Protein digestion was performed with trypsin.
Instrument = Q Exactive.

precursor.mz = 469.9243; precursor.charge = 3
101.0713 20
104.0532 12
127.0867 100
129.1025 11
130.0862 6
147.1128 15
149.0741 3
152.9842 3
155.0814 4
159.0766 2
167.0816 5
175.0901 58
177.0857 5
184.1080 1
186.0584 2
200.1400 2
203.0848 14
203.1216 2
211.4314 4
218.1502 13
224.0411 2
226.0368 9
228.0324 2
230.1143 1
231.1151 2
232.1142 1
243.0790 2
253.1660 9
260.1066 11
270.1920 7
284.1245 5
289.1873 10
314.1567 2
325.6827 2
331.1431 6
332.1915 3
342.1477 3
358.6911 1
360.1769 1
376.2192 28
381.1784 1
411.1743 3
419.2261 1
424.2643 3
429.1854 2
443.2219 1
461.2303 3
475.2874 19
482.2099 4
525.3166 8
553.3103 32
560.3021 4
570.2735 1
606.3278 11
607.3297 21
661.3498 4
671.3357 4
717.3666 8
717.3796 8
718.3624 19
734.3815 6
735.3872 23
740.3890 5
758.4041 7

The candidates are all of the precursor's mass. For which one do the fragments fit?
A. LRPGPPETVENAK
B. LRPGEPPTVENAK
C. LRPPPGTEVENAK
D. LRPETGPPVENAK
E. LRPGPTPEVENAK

Which one? B, LRPGEPPTVENAK.

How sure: near certain, 99%
Peak labels:
* 127.0867 = b2-17^2
* 129.1025 = y1-18
* 130.0862 = y1-17
* 147.1128 = y1
* 200.1400 = y2-18
* 218.1502 = y2
* 253.1660 = b2-17
* 270.1920 = b2
* 284.1245 = int(PGE)
* 325.6827 = b6^2
* 332.1915 = y3
* 381.1784 = int(PGEP)
* 419.2261 = y8-18^2
* 424.2643 = b4
* 443.2219 = y4-18
* 461.2303 = y4
* 525.3166 = a5
* 553.3103 = b5
* 560.3021 = y5
* 661.3498 = y6
* 740.3890 = y7-18
* 758.4041 = y7